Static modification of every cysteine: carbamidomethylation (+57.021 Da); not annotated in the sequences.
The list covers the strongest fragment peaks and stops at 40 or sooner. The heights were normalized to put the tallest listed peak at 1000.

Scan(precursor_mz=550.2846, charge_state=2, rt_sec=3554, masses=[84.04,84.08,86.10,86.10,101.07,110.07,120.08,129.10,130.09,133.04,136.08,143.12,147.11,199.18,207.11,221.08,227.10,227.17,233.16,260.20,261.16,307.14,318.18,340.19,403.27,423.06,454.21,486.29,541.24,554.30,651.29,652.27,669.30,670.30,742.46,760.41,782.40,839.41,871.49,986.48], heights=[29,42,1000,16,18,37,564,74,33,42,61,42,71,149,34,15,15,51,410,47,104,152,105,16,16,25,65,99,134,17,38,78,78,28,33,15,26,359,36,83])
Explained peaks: y1 +K (147.11), y2 +C (307.14), y3 +F (454.21), y4 +S (541.24), y5 +Q (669.30), y7 +GI (839.41), y8 +F (986.48), b2 +IF (261.16), b3 +G (318.18), y1-H2O (129.10), y1-NH3 (130.09), y5-H2O (651.29), y5-NH3 (652.27), a2 (233.16), Q-NH3 immonium (84.04), K-NH3 immonium (84.08), L/I immonium (86.10), Q immonium (101.07), F immonium (120.08), C(cam) immonium (133.04)
Peptide: IFGIQSFCK
Confidence: 0.99
Chemical formula: C51H78N12O13S; Error: +1.3 ppm; Intensity explained: 82%; Bonds covered: 8 of 8; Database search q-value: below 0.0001; Measured neutral mass: 1098.555 Da; Residues the ladder does not order: none

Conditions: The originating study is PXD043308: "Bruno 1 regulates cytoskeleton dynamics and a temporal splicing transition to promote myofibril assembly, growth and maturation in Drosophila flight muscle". Taxon: Drosophila melanogaster. Experimental condition: material: flight muscle. Proteolytic enzyme: trypsin. Note that the data were acquired on Q Exactive HF with HCD fragmentation.